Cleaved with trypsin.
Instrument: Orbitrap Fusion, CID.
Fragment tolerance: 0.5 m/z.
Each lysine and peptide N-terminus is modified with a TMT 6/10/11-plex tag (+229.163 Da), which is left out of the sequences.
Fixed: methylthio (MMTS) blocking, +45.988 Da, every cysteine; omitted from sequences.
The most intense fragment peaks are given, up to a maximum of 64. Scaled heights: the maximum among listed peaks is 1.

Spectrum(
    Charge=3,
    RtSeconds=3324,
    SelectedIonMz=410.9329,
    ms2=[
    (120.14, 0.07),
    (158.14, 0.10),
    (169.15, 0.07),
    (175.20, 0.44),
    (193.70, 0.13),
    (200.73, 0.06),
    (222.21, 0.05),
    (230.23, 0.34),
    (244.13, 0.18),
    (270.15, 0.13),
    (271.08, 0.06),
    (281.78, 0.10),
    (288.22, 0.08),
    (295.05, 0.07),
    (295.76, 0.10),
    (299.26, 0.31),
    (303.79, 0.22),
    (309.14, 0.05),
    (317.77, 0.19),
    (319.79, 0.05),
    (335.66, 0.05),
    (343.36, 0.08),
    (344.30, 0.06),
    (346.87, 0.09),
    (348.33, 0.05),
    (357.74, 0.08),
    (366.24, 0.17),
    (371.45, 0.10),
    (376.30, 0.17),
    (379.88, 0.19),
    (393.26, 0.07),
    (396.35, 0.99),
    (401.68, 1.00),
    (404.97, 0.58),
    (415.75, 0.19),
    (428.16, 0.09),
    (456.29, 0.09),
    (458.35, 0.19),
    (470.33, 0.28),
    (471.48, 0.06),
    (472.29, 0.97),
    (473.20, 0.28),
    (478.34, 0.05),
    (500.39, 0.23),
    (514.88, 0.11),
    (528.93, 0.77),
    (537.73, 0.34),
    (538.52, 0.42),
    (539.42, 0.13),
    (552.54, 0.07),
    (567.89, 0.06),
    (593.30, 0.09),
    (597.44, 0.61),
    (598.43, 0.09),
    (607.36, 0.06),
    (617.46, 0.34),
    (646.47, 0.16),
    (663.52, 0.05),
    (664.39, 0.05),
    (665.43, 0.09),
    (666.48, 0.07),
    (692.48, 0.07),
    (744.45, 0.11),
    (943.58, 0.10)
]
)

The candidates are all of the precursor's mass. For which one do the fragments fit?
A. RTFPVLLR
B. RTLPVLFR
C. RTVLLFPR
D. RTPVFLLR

Selected: A, RTFPVLLR. Matched b and y ions stand at 16 for A, 5 for B, 5 for C and 11 for D.

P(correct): 99%
Explained peaks: {"120.14": "imm. F", "158.14": "y1-NH3", "175.20": "y1", "193.70": "b1(2+)", "244.13": "b2(2+)", "270.15": "y2-H2O", "288.22": "y2", "299.26": "y5(2+)", "317.77": "b3(2+)", "366.24": "b4(2+)", "404.97": "precursor-H2O(3+)", "415.75": "b5(2+)", "470.33": "b2-NH3", "471.48": "b2-NH3 M+1", "472.29": "b6(2+)", "500.39": "y4", "528.93": "b7(2+)", "597.44": "y5", "598.43": "y5 M+1", "617.46": "b3-NH3", "744.45": "y6", "943.58": "b6"}